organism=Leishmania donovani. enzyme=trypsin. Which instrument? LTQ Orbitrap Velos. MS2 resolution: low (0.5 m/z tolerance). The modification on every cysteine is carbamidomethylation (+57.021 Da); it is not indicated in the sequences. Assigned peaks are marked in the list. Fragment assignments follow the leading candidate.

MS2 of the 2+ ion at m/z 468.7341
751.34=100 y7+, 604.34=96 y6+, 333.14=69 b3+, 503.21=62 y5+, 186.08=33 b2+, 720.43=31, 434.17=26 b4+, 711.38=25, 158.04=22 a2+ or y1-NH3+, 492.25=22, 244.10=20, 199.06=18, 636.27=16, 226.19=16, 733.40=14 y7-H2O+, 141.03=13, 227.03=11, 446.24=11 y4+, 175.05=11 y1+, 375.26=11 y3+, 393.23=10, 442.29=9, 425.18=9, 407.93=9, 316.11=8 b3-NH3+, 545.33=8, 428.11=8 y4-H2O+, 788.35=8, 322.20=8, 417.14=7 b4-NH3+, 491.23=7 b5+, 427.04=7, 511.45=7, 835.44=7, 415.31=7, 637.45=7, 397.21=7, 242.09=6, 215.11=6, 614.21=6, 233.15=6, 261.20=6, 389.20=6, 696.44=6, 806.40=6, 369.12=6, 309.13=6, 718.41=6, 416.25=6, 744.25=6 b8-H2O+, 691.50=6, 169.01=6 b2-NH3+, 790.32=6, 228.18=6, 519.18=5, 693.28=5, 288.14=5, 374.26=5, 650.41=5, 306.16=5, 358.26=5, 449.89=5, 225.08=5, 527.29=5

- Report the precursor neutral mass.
  Subtract 1.00728 from the m/z and multiply the result by 2: 935.454 Da.

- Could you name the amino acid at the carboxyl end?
  Arginine, symbol R.

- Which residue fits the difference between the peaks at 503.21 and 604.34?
  Spacing 101.13 -> threonine (T), residue mass 101.05.

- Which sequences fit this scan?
  NAFTGAAER
Est. probability: 99%

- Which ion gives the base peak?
  It is y7+ at m/z 751.34: the last 7 residues (FTGAAER), charge 1+.